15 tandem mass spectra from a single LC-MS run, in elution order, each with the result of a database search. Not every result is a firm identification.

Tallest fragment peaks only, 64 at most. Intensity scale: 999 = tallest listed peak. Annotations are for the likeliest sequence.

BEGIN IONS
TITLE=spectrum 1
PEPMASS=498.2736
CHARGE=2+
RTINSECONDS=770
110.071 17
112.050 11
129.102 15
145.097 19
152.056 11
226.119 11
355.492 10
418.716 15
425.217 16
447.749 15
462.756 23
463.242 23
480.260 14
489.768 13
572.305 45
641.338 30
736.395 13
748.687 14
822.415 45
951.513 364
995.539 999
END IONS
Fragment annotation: none made
Proposed peptides: no reliable match

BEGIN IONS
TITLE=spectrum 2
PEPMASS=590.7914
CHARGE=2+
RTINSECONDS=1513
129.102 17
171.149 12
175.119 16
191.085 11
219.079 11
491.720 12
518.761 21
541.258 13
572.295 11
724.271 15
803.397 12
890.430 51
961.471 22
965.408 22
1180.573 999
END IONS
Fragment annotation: none made
Proposed peptides: unidentified

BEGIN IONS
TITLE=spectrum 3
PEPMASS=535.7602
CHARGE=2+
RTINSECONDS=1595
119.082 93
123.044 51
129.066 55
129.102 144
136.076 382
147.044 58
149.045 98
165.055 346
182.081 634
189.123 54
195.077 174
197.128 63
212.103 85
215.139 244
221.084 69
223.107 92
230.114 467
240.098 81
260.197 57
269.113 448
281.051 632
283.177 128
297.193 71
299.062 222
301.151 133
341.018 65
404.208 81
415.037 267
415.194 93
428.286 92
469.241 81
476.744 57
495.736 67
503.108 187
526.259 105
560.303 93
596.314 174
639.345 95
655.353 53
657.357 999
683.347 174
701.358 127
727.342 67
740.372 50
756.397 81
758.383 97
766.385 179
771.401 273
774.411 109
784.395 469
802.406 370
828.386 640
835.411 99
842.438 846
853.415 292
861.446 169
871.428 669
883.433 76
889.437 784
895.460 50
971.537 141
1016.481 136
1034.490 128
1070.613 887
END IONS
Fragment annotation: 182.081 = y1 +Y, 269.113 = y2 +S, 727.342 = y7, 828.386 = y8 +T, 701.358 = b7, 802.406 = b8 +T, 889.437 = b9 +S, 596.314 = b6-18, 683.347 = b7-18, 784.395 = b8-18, 871.428 = b9-18, 215.139 = a2, 774.411 = a8, 861.446 = a9, 136.076 = immonium Y
Proposed peptides:
* EITRGGSTSY (0.95)
Looks chimeric with: TQANPGKGEGL/2 at m/z 536.28, with 189.123 = y2, 230.114 = b2, 301.151 = b3, 415.194 = b4, 560.303 = y6, 657.357 = y7, 771.401 = y8, 842.438 = y9, 883.433 = b9

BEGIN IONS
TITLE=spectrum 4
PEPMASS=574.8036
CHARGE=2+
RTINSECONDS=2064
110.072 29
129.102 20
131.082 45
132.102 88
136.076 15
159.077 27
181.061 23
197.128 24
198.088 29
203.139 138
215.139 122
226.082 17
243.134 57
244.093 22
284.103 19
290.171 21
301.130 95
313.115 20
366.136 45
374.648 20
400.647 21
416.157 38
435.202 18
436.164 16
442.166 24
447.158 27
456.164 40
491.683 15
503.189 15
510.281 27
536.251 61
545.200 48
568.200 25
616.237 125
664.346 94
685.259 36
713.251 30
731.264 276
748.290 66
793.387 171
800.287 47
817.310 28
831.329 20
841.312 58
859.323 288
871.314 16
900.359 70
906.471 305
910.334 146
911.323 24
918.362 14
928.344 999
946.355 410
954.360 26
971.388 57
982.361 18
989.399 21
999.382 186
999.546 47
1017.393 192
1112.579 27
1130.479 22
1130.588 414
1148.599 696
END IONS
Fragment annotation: 435.202 = y3 +REM, 536.251 = y4 +T, 664.346 = y5 +K, 793.387 = y6 +E, 906.471 = y7 +I, 510.281 = y8(2+) +I, 243.134 = b2 +EI, 999.546 = b8, 215.139 = a2, 1148.599 = parent
Proposed peptides:
* EIIEKTREM (0.90)
Looks chimeric with: YHDEADQSAL/2 at m/z 574.75, with 132.102 = y1, 203.139 = y2, 290.171 = y3, 301.130 = b2, 416.157 = b3, 545.200 = b4, 616.237 = b5, 731.264 = b6, 859.323 = b7, 946.355 = b8, 1017.393 = b9

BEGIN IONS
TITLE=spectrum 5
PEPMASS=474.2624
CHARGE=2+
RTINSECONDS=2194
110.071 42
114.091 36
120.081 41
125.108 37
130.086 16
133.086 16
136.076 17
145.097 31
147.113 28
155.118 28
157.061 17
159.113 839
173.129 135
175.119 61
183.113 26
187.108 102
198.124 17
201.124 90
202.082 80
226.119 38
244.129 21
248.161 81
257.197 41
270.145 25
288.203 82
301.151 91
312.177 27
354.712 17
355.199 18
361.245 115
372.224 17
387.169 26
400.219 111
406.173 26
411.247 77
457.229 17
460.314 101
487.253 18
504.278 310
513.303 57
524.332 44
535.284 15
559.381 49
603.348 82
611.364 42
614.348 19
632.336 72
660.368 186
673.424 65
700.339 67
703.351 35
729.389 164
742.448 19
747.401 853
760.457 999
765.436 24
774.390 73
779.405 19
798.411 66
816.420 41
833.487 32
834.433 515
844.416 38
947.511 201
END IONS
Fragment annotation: 175.119 = y1 +R, 288.203 = y2 +I, 504.278 = y4 +SE, 603.348 = y5 +V, 660.368 = y6 +G, 747.401 = y7 +S, 834.433 = y8 +S, 201.124 = b2 +LS, 400.219 = y3-17, 487.253 = y4-17, 244.129 = y4-17(2+), 729.389 = y7-18, 816.420 = y8-18, 183.113 = b2-18, 270.145 = b3-18, 173.129 = a2, 947.511 = parent
Proposed peptides:
* LSSGVSEIR (0.99)
Looks chimeric with: SVSNVVITK/2 at m/z 473.78, with 147.113 = y1, 187.108 = b2, 248.161 = y2, 361.245 = y3, 460.314 = y4, 559.381 = y5, 673.424 = y6, 760.457 = y7

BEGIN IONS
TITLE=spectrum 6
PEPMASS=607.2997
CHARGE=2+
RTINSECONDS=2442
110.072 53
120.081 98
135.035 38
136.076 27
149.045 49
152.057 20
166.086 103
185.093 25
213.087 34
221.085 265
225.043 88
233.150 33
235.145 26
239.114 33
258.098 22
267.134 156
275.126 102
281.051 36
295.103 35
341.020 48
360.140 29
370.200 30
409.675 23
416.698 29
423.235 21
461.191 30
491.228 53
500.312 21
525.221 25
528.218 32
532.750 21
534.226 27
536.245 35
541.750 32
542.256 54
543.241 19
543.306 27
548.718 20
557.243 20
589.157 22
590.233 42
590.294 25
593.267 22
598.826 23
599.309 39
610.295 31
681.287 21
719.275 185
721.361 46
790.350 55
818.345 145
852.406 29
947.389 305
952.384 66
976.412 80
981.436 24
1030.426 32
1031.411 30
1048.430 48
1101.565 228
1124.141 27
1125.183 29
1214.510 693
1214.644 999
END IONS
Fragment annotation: 233.150 = y2 +TL, 536.245 = b4, 593.267 = b5 +G, 721.361 = b6 +K, 852.406 = b7 +M, 981.436 = b8 +E, 491.228 = b8(2+), 541.750 = b9(2+) +T, 532.750 = b9-18(2+), 136.076 = immonium Y
Proposed peptides:
* SRYEGKMETL (0.90)
Looks chimeric with: HHGEEEVETF/2 at m/z 607.26, with 166.086 = y1, 267.134 = y2, 275.126 = b2, 461.191 = b4, 590.233 = b5, 719.275 = b6, 818.345 = b7, 947.389 = b8, 1048.430 = b9

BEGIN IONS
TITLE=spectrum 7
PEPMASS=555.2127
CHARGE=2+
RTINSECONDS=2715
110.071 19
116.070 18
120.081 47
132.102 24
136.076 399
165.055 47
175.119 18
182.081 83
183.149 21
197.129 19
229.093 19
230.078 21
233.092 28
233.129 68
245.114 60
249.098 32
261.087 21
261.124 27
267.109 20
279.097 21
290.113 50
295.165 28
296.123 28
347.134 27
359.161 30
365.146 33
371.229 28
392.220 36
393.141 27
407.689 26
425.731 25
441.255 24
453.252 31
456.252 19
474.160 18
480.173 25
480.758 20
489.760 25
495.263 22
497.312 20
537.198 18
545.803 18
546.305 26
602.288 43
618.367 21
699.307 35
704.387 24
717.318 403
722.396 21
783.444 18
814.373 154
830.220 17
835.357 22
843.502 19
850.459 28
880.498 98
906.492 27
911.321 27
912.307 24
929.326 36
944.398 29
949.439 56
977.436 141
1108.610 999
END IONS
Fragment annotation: 182.081 = y1 +Y, 296.123 = y2 +N, 365.146 = b3 +YNS, 480.173 = b4 +D, 537.198 = b5 +G, 279.097 = y2-17, 393.141 = y4-17, 929.326 = y9-17, 261.087 = b2-17, 347.134 = b3-18, 911.321 = b9-17, 136.076 = immonium Y
Proposed peptides:
* YNSDGYGGNY (0.95)

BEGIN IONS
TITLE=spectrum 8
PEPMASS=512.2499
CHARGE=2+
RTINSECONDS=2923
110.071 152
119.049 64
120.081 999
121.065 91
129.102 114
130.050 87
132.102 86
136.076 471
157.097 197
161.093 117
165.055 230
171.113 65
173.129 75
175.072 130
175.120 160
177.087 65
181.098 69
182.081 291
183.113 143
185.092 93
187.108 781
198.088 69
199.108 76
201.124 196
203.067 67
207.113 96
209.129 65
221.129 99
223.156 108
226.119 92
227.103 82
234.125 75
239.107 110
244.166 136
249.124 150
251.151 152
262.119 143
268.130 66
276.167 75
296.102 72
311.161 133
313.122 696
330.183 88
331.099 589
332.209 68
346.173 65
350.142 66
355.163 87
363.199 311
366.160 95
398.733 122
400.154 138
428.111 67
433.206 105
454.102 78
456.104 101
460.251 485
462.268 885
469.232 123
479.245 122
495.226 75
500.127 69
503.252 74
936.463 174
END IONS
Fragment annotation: none made
Proposed peptides: unassigned

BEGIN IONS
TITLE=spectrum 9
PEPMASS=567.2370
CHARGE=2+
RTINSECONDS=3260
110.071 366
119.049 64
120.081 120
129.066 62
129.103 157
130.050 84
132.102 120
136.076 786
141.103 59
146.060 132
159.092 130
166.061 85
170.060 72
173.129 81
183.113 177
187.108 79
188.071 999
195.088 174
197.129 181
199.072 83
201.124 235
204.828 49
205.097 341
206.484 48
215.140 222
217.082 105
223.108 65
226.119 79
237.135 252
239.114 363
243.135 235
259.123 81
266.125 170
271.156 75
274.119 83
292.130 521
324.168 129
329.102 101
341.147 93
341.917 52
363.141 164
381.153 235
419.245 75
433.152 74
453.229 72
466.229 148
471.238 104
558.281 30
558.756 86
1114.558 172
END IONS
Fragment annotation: none made
Proposed peptides: not identified

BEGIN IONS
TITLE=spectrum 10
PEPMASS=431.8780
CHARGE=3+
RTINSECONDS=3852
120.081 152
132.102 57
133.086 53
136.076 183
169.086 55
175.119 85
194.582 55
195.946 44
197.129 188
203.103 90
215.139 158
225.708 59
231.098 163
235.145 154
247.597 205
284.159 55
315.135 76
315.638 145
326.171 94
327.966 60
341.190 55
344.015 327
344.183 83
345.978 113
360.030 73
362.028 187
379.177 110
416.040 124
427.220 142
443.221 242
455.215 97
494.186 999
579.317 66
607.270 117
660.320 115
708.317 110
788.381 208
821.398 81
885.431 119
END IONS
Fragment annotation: none made
Proposed peptides: unassigned

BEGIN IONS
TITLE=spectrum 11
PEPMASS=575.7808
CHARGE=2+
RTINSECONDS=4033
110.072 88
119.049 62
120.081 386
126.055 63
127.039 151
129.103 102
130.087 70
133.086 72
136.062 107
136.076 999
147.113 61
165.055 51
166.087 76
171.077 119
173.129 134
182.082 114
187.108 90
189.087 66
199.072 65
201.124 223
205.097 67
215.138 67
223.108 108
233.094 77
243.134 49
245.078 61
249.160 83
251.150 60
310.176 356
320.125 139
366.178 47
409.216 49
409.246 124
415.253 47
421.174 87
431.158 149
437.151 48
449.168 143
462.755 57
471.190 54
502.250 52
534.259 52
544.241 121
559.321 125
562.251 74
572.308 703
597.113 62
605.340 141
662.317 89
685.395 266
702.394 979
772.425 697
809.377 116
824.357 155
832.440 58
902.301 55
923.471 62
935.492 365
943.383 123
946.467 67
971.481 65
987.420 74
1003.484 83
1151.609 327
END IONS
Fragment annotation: 409.216 = y3 +FSR, 605.340 = y5 +PV, 702.394 = y6 +P, 946.467 = y8 +DE, 1003.484 = y9 +G, 502.250 = y9(2+), 205.097 = b2 +FG, 320.125 = b3 +D, 449.168 = b4 +E, 431.158 = b4-18, 421.174 = a4, 120.081 = immonium F
Proposed peptides:
* FGDEPPVFSR (0.95)
Looks chimeric with: ESYSIYVYK/2 at m/z 576.29, with 147.113 = y1, 310.176 = y2, 409.246 = y3, 572.308 = y4, 685.395 = y5, 772.425 = y6, 935.492 = y7

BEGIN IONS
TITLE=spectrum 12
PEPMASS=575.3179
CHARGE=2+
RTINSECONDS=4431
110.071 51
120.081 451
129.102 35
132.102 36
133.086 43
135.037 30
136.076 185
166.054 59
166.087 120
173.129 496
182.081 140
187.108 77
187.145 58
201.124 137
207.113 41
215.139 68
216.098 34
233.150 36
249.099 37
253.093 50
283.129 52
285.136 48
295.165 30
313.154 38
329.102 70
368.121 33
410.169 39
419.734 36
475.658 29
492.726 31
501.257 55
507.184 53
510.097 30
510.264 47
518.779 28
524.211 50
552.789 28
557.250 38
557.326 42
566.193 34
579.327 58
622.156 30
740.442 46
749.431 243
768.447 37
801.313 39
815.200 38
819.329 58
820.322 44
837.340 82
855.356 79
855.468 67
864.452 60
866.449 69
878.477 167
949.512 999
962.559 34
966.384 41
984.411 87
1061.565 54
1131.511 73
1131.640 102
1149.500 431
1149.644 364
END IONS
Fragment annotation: 182.081 = y1 +Y, 295.165 = y2 +L, 579.327 = y4 +RQ, 749.431 = y6 +GL, 878.477 = y7 +E, 949.512 = y8 +A, 201.124 = b2 +TV, 855.468 = b8, 173.129 = a2, 136.076 = immonium Y
Proposed peptides:
* TVAEGLRQLY (0.95)

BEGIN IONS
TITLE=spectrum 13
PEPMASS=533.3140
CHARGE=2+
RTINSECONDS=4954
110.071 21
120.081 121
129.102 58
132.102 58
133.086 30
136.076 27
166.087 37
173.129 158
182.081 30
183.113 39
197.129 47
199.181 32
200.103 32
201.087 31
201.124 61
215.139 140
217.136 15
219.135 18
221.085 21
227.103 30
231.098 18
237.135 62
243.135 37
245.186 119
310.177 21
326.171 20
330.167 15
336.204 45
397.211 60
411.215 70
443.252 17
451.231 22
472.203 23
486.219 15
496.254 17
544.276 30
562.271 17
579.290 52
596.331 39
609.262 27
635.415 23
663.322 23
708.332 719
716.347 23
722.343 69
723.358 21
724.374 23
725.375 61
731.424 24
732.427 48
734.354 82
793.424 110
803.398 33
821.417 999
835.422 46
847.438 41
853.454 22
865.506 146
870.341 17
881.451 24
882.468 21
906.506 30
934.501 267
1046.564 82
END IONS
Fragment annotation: none made
Proposed peptides: unknown
Part of the spectrum fits: VHVDQELLI/2 at m/z 533.30, with 132.102 = y1, 237.135 = b2, 245.186 = y2, 336.204 = b3, 451.231 = b4, 579.290 = b5, 708.332 = b6, 821.417 = b7, 934.501 = b8

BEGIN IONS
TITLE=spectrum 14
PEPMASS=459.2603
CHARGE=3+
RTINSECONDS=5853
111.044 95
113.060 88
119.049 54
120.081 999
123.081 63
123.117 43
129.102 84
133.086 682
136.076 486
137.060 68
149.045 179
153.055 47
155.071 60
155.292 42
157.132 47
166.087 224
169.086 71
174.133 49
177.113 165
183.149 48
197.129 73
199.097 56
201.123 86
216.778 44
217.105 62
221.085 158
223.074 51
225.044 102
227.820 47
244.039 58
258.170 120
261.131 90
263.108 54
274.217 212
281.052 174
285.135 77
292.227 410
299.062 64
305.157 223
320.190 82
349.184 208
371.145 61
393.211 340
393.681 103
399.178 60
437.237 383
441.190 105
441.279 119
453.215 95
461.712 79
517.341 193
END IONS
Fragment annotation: none made
Proposed peptides: unassigned

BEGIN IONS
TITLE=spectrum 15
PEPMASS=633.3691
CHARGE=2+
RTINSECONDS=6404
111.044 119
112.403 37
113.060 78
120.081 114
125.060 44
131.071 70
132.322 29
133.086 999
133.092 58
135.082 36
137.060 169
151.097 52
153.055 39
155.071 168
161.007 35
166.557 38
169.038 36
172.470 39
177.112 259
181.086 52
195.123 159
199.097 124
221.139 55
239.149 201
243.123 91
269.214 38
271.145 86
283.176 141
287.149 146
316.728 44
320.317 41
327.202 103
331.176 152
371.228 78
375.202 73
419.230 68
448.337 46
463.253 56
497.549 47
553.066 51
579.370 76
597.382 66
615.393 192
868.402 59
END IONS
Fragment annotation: none made
Proposed peptides: no peptide assigned

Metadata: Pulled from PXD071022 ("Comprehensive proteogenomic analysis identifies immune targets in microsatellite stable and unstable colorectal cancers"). In terms of species, the sample is from Homo sapiens. Conditions of this sample: material: primary tumor tissue (colon); clinical group: colorectal adenocarcinoma; extract: HLA class I peptides (W6/32 immunoprecipitation). Digestion enzyme: none used. Measurements were performed with Orbitrap Ascend as the instrument.